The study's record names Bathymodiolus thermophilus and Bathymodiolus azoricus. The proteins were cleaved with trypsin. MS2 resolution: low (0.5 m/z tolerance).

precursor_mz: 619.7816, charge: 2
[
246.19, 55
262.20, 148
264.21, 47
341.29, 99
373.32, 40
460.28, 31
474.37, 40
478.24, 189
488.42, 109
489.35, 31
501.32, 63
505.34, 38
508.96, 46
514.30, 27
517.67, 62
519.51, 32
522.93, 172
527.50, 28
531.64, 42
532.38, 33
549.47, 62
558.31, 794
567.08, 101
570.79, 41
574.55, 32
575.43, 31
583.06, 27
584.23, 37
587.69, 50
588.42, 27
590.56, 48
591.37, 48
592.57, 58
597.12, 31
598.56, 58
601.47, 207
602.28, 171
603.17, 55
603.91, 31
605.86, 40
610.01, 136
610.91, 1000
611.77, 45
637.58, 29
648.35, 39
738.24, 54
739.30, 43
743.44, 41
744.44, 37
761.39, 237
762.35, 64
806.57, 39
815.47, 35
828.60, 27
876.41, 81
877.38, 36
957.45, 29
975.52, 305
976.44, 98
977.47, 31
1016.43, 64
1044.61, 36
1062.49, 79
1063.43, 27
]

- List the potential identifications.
  VSEGQM(ox)IDVSAS
ID confidence: 99%

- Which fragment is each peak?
  246.19 (y3-H2O), 264.21 (y3), 373.32 (b4), 460.28 (y5-H2O), 478.24 (y5), 501.32 (b5), 591.37 (y6), 610.91 (precursor-H2O++), 648.35 (b6), 743.44 (b7-H2O), 761.39 (b7), 762.35 (b7 iso1), 876.41 (b8), 877.38 (b8 iso1), 957.45 (b9-H2O), 975.52 (b9), 976.44 (b9 iso1), 1062.49 (b10), 1063.43 (b10 iso1)

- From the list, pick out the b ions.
  b4, b5, b6, b7, b8, b9 and b10.

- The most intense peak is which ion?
  m/z 610.91, ion precursor-H2O++, the whole peptide after loss of water.

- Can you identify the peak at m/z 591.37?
  m/z 591.37 represents y6, namely the last 6 residues (IDVSAS), charge 1+.

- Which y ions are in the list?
  y3, y5 and y6.